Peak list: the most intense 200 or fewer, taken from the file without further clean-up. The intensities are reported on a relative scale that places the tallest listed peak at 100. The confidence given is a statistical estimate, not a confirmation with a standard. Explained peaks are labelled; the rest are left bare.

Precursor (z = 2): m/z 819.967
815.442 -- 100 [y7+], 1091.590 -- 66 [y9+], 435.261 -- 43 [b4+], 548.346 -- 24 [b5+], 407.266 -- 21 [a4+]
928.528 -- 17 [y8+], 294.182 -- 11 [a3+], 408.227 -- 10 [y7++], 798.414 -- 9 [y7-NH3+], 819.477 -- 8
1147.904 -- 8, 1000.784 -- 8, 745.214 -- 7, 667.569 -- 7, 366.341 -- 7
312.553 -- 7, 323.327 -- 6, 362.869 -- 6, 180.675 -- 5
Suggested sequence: [-17.0265]-QPILIYIPPFGELR
Est. probability: 90%
Mods: cyclisation to pyroglutamate on the N-terminus | Calculated monoisotopic mass: 1637.9181 Da | Explained intensity: 81% | Bonds covered: 4 of 13 | Taxon: Saccharomyces cerevisiae | Precursor neutral mass: 1637.919 Da | Stretches of unproven order: Q1-L4, P8-R14

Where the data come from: Derived from Saccharomyces cerevisiae. The study asks whether structural motifs in yeast nucleoporins drive co-translational assembly of nuclear pore subcomplexes. Quantitative mass spectrometry of StrepII-tagged Nsp1 pull-downs compared complex composition between Nup57 wild-type and Nup57 mutant strains (alpha-beta domain deletion and CCS1 chimeras with Nup82). For digestion, trypsin was used. Mass spectrometer: Orbitrap Fusion Lumos. Fragments with a clear isotope pattern were recalculated as singly charged ions.